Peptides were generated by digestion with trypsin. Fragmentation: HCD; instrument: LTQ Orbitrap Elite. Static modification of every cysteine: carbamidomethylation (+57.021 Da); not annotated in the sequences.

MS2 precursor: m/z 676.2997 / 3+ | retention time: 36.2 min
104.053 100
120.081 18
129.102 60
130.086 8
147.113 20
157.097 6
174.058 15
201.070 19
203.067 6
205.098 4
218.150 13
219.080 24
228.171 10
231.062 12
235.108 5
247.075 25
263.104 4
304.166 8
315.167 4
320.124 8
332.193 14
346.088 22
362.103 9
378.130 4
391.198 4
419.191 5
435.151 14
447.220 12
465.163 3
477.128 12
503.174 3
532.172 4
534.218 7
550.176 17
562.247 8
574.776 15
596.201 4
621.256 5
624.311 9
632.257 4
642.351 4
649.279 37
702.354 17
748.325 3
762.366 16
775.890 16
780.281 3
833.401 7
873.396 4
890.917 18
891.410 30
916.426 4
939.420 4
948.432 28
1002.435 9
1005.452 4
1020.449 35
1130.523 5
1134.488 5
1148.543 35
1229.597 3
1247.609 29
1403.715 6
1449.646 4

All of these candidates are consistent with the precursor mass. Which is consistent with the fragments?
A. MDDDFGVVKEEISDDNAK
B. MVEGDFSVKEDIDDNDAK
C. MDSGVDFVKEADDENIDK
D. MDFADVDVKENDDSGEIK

Answer: A

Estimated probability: 99%
Ions assigned: imm M = 104.053; imm F = 120.081; y1-H2O = 129.102; y1-NH3 = 130.086; y1 = 147.113; internal GV = 157.097; internal SD = 203.067; internal FG = 205.098; y2 = 218.150; a2 = 219.080; internal VK = 228.171; internal DD = 231.062; internal DF-CO = 235.108; b2 = 247.075; internal DF = 263.104; internal FGV = 304.166; y3-NH3 = 315.167; internal DFG = 320.124; y3 = 332.193; internal DDD = 346.088; b3 = 362.103; internal DDF = 378.130; internal DFGV = 419.191; internal DDFG = 435.151; y4 = 447.220; b4 = 477.128; y5 = 562.247; y10^2 = 574.776; y11^2 = 624.311; y6-NH3 = 632.257; y6 = 649.279; y13^2 = 702.354; y7 = 762.366; y14^2 = 775.890; b7 = 780.281; y15^2 = 833.401; y8-H2O = 873.396; y16^2 = 890.917; y8 = 891.410; y17-H2O^2 = 939.420; y17^2 = 948.432; y9-H2O = 1002.435; y9 = 1020.449; y10-H2O = 1130.523; y10 = 1148.543; y11-H2O = 1229.597; y11 = 1247.609